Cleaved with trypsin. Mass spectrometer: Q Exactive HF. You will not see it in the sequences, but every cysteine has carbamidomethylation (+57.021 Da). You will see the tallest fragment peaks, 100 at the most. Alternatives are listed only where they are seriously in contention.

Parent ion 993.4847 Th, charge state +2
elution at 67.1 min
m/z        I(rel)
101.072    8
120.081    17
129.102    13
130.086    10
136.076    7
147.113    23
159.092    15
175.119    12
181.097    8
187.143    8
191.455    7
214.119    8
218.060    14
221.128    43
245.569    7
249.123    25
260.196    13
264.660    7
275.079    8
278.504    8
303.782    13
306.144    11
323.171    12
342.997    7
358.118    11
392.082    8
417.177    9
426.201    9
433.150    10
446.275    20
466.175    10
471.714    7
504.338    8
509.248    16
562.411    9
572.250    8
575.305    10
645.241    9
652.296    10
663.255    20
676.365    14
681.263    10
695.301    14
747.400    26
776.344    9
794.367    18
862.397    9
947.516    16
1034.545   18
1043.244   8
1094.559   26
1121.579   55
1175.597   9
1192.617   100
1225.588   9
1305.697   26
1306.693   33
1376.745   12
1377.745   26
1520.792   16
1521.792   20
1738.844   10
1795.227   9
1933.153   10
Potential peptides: {"TFGCGSAIASSSLATEWIK": "very high, 99%"}
Elemental formula: C87H136N22O29S | Monoisotopic mass: 1984.9564 Da | Precursor error: -0.8 ppm | Explained intensity: 63% | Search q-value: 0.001 | Neutral mass: 1984.955 Da | Order taken from the database: T1-F2, G5-S6, S12-L13, T15-E16
Annotated peaks: 120.081 (Imm-F), 129.102 (y1-H2O), 130.086 (y1-NH3), 147.113 (y1), 159.092 (Imm-W), 218.060 (internal GC), 221.128 (a2), 249.123 (b2), 260.196 (y2), 275.079 (internal GCG), 306.144 (b3), 417.177 (internal TEW), 446.275 (y3), 466.175 (b4), 663.255 (b7-H2O), 676.365 (y5), 681.263 (b7), 747.400 (y6), 776.344 (b8-H2O), 947.516 (y8), 1034.545 (y9), 1121.579 (y10), 1175.597 (y11-NH3), 1192.617 (y11), 1305.697 (y12), 1306.693 (y12 isotope), 1376.745 (y13), 1520.792 (y15), 1521.792 (y15 isotope)